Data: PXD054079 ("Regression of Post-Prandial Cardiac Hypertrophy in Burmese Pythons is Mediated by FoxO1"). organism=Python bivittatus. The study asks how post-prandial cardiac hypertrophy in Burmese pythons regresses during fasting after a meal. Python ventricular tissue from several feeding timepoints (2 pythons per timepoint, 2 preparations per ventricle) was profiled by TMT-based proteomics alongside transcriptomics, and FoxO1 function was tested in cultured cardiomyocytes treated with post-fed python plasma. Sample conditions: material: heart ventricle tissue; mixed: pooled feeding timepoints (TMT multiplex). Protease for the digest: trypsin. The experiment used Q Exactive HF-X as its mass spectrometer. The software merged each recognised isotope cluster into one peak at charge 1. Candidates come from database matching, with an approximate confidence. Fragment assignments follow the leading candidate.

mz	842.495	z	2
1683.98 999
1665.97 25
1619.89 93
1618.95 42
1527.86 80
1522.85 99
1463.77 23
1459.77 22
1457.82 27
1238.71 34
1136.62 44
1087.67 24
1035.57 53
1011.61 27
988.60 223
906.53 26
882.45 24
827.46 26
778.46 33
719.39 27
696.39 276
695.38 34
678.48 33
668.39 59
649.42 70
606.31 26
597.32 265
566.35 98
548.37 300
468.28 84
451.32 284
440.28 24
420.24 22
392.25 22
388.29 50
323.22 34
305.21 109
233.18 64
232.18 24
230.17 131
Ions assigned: 451.32: y1, 548.37: y2, 649.42: y3, 778.46: y4, 988.60: y6, 1087.67: y7, 468.28: b1, 597.32: b2, 696.39: b3, 906.53: b5, 1035.57: b6, 1136.62: b7, 440.28: a1, 668.39: a3, 1683.98: parent, 305.21: whole tag
ID: [TMTpro]-YEVPLETPK[TMTpro] (99%)
Modifications: a TMTpro tag on the N-terminus and a TMTpro tag on K9
Elemental formula: C66[13C]14H128N12[15N]4O22
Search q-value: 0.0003
Protein match: Lysosomal alpha-glucosidase (GAA, A0A9F2R329)
Position in protein: 165-173
Taxon: Python bivittatus
Neutral mass: 1682.975 Da
Order taken from the database: P4-L5